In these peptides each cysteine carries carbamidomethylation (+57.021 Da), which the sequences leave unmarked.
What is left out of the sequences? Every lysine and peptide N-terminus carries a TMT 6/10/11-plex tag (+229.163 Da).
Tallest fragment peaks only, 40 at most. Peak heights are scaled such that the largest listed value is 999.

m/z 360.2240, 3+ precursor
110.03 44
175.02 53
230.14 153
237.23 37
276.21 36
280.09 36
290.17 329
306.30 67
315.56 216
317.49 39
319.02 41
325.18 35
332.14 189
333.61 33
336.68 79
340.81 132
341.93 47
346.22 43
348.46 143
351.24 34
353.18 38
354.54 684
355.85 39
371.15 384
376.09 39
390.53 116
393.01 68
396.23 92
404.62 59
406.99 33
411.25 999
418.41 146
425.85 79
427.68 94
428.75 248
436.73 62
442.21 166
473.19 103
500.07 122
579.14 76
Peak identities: 175.02 = y1, 371.15 = y3, 500.07 = y4, 319.02 = y5²⁺, 442.21 = b2, 290.17 = b3²⁺, 353.18 = y3-H2O, 110.03 = immonium H
ID: LVHEPVR (prob. 0.90)
Formula: C46[13C]4H84N13[15N]O12; Theoretical neutral mass: 1077.6498 Da; Precursor error: +0.4 ppm; Share of listed intensity explained: 22%; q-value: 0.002; Measured neutral mass: 1077.650 Da; Residues whose order the peaks leave open: L1-V2, P5-V6

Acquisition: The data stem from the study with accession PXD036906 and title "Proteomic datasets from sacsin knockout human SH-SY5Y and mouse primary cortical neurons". Sample: Mus musculus. Enzyme: trypsin. Which fragmentation method? CID. Low-resolution MS/MS; allow 0.5 m/z on fragment masses.